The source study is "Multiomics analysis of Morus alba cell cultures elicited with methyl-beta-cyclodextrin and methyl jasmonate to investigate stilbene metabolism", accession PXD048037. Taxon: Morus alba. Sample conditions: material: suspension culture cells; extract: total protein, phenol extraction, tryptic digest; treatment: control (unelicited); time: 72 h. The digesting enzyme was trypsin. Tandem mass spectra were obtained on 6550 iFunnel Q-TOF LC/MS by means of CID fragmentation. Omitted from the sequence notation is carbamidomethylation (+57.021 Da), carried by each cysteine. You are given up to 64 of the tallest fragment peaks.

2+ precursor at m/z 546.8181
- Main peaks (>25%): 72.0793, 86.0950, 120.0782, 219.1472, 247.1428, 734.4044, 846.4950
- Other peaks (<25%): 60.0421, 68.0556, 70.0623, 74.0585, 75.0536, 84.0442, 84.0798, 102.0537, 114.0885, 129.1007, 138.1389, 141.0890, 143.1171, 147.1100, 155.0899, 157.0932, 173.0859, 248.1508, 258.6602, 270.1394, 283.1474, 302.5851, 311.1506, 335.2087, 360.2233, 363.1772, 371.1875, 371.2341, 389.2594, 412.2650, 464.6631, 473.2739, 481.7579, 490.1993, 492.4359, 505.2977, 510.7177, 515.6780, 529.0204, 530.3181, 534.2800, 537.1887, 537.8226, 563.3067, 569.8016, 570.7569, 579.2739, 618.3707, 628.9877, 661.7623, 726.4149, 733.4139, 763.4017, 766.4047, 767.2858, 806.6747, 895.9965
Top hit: FVIGILSSEK
Est. probability: 0.90
Molecular formula: C51H85N11O15 | Theoretical neutral mass: 1091.6227 Da | Backbone bonds with an ion: 4 of 9 | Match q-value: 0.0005 | Measured neutral mass: 1091.622 Da | Order not shown by the fragments: F1-V2, G4-I5, L6-E9
Identified fragments:
| m/z | ion |
|---|---|
| 72.0793 | immonium V |
| 84.0442 | immonium E-H2O |
| 84.0798 | immonium K-NH3 |
| 86.0950 | immonium L/I |
| 102.0537 | immonium E |
| 120.0782 | immonium F |
| 129.1007 | y1-H2O |
| 147.1100 | y1 |
| 219.1472 | a2 |
| 247.1428 | b2 |
| 360.2233 | b3 |
| 537.8226 | precursor-H2O(2+) |
| 563.3067 | y5 |
| 733.4139 | y7 |
| 846.4950 | y8 |